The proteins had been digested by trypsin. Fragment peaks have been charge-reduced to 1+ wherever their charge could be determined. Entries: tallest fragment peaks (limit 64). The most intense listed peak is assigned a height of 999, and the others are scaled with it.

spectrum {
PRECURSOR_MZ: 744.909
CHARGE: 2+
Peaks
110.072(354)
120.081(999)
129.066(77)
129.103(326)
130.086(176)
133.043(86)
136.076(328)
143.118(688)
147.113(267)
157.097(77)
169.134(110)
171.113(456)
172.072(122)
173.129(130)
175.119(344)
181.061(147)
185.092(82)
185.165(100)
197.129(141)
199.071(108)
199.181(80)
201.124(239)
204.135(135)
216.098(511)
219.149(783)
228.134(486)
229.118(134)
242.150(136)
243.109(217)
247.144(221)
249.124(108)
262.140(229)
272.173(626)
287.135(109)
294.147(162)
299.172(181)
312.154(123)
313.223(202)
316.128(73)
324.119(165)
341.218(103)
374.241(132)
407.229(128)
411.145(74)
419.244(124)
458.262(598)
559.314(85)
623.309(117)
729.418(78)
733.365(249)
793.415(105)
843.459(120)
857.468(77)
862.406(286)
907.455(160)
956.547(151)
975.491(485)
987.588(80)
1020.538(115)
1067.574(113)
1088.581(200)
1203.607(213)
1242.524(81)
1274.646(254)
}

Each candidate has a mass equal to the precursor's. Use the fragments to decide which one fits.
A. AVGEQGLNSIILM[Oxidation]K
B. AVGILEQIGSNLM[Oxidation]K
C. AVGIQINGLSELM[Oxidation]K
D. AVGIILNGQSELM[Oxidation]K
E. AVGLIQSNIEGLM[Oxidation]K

Option C.

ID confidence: 99%
What each peak is: y1-18 129.103 | y1-17 130.086 | a2 143.118 | y1 147.113 | b2 171.113 | b3 228.134 | y2 294.147 | int(GIQ) 299.172 | a4 313.223 | b4 341.218 | y3 407.229 | y5 623.309 | y7-64 729.418 | y7 793.415 | y8-64 843.459 | y8 907.455 | y9-64 956.547 | y9 1020.538